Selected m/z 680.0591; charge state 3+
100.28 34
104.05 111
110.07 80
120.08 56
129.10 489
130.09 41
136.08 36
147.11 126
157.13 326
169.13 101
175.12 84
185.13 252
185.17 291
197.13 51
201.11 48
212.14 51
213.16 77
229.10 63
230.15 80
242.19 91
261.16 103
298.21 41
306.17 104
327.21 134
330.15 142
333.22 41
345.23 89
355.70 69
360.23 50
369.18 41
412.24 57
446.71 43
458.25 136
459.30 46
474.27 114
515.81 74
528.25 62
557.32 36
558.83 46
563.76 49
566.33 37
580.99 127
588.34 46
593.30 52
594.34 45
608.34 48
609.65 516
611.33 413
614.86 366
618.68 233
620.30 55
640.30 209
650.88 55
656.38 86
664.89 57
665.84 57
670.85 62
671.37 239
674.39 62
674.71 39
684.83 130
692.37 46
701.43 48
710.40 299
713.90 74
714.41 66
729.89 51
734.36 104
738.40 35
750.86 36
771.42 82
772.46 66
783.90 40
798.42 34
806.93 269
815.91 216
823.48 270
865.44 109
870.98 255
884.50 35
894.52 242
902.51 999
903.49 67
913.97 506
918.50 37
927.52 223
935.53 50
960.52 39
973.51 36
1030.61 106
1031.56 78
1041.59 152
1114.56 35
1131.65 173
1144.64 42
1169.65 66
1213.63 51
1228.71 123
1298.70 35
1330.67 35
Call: AILKADKEQFALVHEGLR 0.99
Mods: none | Elemental formula: C92H152N26O26 | Intensity explained: 35% | Backbone bonds with an ion: 15 of 17 | Source protein: Glycerol-3-phosphate dehydrogenase (DVU_3132, Q726H6) | Residues: 71-88 | Taxon: Nitratidesulfovibrio vulgaris | Measured neutral mass: 2037.155 Da | Residues the ladder does not order: A1-I2, G16-L17
Peak labels: imm. H at 110.07 | imm. F at 120.08 | a2 at 157.13 | y1 at 175.12 | b2 at 185.13 | b3 at 298.21 | y5^2+ at 306.17 | y3 at 345.23 | y6^2+ at 355.70 | y7^2+ at 412.24 | y4 at 474.27 | y15^3+ at 580.99 | b11^2+ at 608.34 | y5 at 611.33 | y16^3+ at 618.68 | b12-NH3^2+ at 656.38 | b12^2+ at 664.89 | y6 at 710.40 | y12^2+ at 713.90 | y13^2+ at 771.42 | y14-NH3^2+ at 798.42 | y14^2+ at 806.93 | y7 at 823.48 | y15^2+ at 870.98 | y8 at 894.52 | y16^2+ at 927.52 | y9 at 1041.59 | b10 at 1144.64 | y10 at 1169.65 | y11 at 1298.70
Another precursor seems to contribute: VIPVGDKHEEYALEVVNK, 3+, precursor 680.37. Ions: y1 at 147.11 | b2 at 213.16 | y2 at 261.16 | y3 at 360.23 | y4 at 459.30 | y5 at 588.34 | y7 at 772.46 | y8 at 935.53 | y11 at 1330.67

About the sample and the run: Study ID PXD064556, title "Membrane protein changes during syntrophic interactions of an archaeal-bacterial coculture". The study covers Nitratidesulfovibrio vulgaris str. Hildenborough and Methanococcus maripaludis S2. Sample conditions: material: whole cells; medium: CCMA medium, anaerobic, 37 °C; time: stationary phase. Digestion enzyme: trypsin. MS/MS on Orbitrap Exploris 480, fragmentation by HCD.